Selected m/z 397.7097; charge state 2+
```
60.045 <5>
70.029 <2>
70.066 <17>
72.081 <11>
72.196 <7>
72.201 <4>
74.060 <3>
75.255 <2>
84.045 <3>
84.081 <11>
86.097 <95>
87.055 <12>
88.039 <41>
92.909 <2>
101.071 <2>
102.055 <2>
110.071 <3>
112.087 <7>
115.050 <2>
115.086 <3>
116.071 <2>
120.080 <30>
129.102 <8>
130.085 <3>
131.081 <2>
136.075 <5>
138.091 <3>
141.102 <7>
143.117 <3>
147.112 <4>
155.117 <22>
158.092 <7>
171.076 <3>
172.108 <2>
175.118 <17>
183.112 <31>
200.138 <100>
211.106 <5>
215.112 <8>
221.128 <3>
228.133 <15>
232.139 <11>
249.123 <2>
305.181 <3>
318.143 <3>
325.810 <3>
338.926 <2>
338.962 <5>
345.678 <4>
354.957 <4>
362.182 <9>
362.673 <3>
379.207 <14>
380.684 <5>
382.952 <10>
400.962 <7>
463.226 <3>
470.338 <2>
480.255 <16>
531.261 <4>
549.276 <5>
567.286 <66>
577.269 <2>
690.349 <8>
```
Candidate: NLSTFGR
Conf.: very strong
Mods: none
Calculated mass: 793.4083 Da
Precursor mass error: -4.3 ppm
Share of listed intensity explained: 61%
Protein match: TniQ domain-containing protein (NITMOv2_0117, A0A0K2G7H6)
Species: Nitrospira moscoviensis
Peak identities: 175.12 (y1); 232.14 (y2); 379.21 (y3); 480.26 (y4); 567.29 (y5); 228.13 (b2); 158.09 (y1-NH3); 215.11 (y2-NH3); 362.18 (y3-NH3); 463.23 (y4-NH3); 549.28 (y5-H2O); 211.11 (b2-NH3); 87.06 (a1); 200.14 (a2); 221.13 (internal TF-CO); 249.12 (internal TF); 60.05 (imm(S)); 74.06 (imm(T)); 86.10 (imm(L/I)); 112.09 (imm(R-NH3)); 120.08 (imm(F))

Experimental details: The sample comes from Nitrospira moscoviensis. The sample: run type: fraction series; strain: M-1; genome: NZ_CP011801.1; material: cells; medium: NOB mineral salts medium with nitrite; setting: membrane bioreactor, steady state; extract: soluble protein fraction, high pH reversed-phase fractionated; fraction: high pH fraction 4. The sample was digested using trypsin. The instrument was Q Exactive.